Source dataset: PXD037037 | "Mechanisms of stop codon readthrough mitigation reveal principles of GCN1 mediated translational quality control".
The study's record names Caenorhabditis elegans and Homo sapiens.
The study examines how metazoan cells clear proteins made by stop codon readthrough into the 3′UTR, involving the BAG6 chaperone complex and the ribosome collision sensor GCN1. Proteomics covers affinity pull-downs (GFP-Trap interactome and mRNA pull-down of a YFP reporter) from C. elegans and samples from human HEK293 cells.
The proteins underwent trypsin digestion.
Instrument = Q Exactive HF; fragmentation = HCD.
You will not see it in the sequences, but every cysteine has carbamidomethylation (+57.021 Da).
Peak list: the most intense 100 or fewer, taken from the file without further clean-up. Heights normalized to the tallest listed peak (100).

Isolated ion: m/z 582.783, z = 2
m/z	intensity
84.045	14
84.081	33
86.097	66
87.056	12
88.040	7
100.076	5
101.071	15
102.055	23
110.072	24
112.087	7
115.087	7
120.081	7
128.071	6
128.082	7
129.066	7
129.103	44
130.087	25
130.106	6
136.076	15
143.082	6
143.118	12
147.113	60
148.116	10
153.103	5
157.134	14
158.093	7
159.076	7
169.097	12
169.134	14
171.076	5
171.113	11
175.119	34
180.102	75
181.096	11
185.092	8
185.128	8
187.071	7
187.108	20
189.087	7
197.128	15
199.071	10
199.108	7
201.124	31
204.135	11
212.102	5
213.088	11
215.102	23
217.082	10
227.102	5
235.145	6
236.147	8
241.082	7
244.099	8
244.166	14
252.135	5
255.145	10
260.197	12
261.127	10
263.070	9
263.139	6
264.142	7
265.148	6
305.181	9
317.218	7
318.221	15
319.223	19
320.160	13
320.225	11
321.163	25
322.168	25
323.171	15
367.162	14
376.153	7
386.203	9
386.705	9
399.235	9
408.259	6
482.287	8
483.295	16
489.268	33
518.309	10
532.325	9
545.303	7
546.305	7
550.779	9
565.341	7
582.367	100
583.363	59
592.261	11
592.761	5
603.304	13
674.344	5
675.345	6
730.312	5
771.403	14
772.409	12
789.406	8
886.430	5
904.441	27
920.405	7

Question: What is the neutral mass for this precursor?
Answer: 1163.551 Da = 2 × (m/z − 1.00728).

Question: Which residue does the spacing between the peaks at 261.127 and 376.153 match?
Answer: A difference of 115.026 is observed; it matches aspartate (D), residue mass 115.027.

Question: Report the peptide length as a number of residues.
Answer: It contains 11 residues.

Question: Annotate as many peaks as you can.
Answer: 84.081 = imm(K-NH3), 86.097 = imm(L/I), 87.056 = imm(N), 88.040 = imm(D), 129.103 = y1-H2O, 130.087 = y1-NH3, 130.106 = y1-H2O isotope, 147.113 = y1, 148.116 = y1 isotope, 187.108 = y2-NH3, 197.128 = b2-CH4SO, 204.135 = y2, 261.127 = b2, 305.181 = y3, 376.153 = b3, 386.203 = y8-H2O²⁺, 386.705 = y8-H2O²⁺ isotope, 489.268 = y5, 550.779 = precursor-CH4SO²⁺, 603.304 = y6, 771.403 = y8-H2O, 772.409 = y8-H2O isotope, 789.406 = y8, 886.430 = y9-H2O, 904.441 = y9

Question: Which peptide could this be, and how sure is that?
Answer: LM(ox)DSVNPSTGK
Probability: 99%